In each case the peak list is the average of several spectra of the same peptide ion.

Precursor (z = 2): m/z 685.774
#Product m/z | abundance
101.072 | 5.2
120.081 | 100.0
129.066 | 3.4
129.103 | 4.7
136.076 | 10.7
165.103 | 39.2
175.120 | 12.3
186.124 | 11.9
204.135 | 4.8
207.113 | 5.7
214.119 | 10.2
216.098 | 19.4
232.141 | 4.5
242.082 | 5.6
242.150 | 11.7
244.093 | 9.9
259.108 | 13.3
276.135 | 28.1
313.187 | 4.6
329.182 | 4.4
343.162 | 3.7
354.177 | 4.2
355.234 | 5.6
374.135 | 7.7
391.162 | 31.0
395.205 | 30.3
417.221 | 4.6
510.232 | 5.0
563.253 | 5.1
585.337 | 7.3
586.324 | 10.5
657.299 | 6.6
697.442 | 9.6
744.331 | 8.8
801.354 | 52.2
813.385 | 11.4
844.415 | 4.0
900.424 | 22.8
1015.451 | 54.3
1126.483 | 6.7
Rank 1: FQD[+79.9663]VGSFDYGR
Certainty: 99%
Intensity explained: 50%
Source protein: Outer membrane porin C (ompC, P06996)
Location: 103-113
Species: Escherichia coli
Peak labels: Imm-Q = 101.07, Imm-F = 120.08, Imm-Y = 136.08, y(1) = 175.12, y(2) = 232.14, b(2)-NH3 = 259.11, b(2) = 276.14, y(3) = 395.21, y(4) = 510.23, y(5) = 657.30, y(6) = 744.33, y(7) = 801.35, y(8) = 900.42

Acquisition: Species sampled: Escherichia coli. Ions fragmented via HCD.